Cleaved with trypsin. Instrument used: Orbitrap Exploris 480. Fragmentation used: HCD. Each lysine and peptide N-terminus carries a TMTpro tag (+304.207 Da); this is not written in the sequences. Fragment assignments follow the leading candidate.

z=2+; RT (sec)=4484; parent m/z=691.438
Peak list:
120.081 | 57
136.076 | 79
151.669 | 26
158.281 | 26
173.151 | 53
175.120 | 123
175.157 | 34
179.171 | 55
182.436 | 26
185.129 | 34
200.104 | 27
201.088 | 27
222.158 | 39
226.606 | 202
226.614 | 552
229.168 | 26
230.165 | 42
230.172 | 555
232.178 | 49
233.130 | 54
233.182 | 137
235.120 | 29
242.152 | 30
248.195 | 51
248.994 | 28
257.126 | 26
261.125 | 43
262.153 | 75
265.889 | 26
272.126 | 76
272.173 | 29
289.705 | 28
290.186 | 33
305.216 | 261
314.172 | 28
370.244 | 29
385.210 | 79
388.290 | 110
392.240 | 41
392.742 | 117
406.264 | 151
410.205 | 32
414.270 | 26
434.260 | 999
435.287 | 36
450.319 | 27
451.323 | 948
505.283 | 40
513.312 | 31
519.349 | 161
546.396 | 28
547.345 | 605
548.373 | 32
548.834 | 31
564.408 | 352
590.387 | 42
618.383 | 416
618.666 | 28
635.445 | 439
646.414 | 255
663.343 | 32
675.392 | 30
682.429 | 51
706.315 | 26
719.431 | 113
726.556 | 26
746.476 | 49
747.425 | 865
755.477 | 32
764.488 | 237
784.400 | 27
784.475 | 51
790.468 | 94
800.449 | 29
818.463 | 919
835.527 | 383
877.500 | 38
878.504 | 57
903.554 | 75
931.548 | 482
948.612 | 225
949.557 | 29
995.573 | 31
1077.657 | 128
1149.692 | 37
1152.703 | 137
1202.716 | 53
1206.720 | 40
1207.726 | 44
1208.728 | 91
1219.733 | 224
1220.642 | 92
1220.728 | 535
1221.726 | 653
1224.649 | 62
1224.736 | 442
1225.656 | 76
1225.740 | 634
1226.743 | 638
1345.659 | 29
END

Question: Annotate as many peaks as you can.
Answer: y1+ +K (451.32), y2+ +I (564.41), y3+ +A (635.45), y4+ +E (764.49), y5+ +A (835.53), y6+ +I (948.61), b1+ +E (434.26), b2+ +I (547.35), b3+ +A (618.38), b4+ +E (747.43), b5+ +A (818.46), b6+ +I (931.55), y2-H2O+ (546.40), y4-H2O+ (746.48), b5-H2O+ (800.45), a1+ (406.26), a2+ (519.35), a3+ (590.39), a4+ (719.43), a5+ (790.47), a6+ (903.55), parent-H2O++ (682.43), internal IA (185.13), internal AE (201.09), internal AEA (272.13), internal IAE (314.17), internal IAEA (385.21), cleaved tag (305.22)

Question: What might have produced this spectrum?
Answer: EIAEAIK
Assignment confidence: near certain, 99%

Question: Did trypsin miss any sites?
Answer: None present.

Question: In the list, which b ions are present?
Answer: b1, b2, b3, b4, b5 and b6.

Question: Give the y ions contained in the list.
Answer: y1, y2, y3, y4, y5 and y6.